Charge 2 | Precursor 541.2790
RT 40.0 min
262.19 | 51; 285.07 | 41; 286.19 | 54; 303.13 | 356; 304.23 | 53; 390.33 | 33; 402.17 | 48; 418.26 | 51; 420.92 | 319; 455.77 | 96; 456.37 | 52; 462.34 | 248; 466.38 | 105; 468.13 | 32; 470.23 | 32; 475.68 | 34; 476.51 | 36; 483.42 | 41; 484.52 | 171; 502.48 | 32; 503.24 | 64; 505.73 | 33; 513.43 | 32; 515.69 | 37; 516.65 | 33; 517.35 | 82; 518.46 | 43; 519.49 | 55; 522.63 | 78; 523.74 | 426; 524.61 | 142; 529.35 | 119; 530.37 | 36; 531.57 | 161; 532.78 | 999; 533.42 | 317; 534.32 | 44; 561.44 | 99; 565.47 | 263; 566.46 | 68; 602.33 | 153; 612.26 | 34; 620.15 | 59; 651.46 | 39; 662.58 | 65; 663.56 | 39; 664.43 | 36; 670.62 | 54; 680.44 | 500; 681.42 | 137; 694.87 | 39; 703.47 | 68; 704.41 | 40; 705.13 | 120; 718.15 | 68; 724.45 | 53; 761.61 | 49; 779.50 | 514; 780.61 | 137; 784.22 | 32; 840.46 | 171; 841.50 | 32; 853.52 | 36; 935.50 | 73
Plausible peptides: {"NGMVDVYRK": 0.99}
Mods: none
Elemental formula: C46H76N14O14S
Theoretical neutral mass: 1080.5386 Da
Precursor error: +4.5 ppm
Share of listed intensity explained: 35%
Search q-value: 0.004
Measured neutral mass: 1080.543 Da
Cleavage: one end was not made by the enzyme
Annotated peaks: y3 at 466.38, y4 at 565.47, y5 at 680.44, y6 at 779.50, y7^2 at 455.77, y8^2 at 484.52, b3 at 303.13, b4 at 402.17, b5 at 517.35, b8 at 935.50, b3-H2O at 285.07, b3-NH3 at 286.19, y4+i at 566.46, y5+i at 681.42, y6+i at 780.61

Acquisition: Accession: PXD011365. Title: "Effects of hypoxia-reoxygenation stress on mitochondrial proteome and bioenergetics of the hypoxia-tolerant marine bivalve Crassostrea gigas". Species sampled: Magallana gigas. Digestion was done with trypsin. Fragmentation = CID. Fragment masses are of low resolution, good to about 0.5 m/z.